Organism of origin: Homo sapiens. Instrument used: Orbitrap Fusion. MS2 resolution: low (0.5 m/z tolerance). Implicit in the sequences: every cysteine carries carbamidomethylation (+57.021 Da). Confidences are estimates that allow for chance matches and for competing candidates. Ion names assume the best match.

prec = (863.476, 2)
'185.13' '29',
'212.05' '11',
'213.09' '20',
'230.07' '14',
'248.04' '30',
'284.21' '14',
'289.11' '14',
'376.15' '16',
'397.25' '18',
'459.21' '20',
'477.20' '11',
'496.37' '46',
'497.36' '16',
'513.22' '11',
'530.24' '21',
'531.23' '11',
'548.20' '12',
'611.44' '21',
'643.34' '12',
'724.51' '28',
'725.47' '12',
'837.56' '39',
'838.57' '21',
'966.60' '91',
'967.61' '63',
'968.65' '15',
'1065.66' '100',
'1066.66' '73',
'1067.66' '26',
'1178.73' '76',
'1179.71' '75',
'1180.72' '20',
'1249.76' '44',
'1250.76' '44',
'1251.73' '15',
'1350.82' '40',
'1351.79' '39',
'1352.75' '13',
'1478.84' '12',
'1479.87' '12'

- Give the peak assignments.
  185.13 y1, 230.07 b2-H2O, 248.04 b2, 284.21 y2, 376.15 b3, 397.25 y3, 459.21 b4-H2O, 477.20 b4, 496.37 y4, 497.36 y4 M+1, 530.24 b5-H2O, 548.20 b5, 611.44 y5, 643.34 b6-H2O, 724.51 y6, 725.47 y6 M+1, 837.56 y7, 838.57 y7 M+1, 966.60 y8, 967.61 y8 M+1, 1065.66 y9, 1066.66 y9 M+1, 1178.73 y10, 1249.76 y11, 1250.76 y11 M+1, 1350.82 y12, 1351.79 y12 M+1, 1478.84 y13, 1479.87 y13 M+1

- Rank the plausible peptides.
  SCQTALVEILDVIVR(+10.01) 0.99

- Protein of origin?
  Isoleucine--tRNA ligase, mitochondrial (IARS2, Q9NSE4), residues 818 to 832.

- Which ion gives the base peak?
  m/z 1065.66, ion y9, the last 9 residues (VEILDVIVR), charge 1+.

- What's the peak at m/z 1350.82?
  Ion: y12. m/z: 1350.82. Corresponds to the last 12 residues (TALVEILDVIVR), charge 1+.

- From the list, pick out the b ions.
  b2, b3, b4 and b5.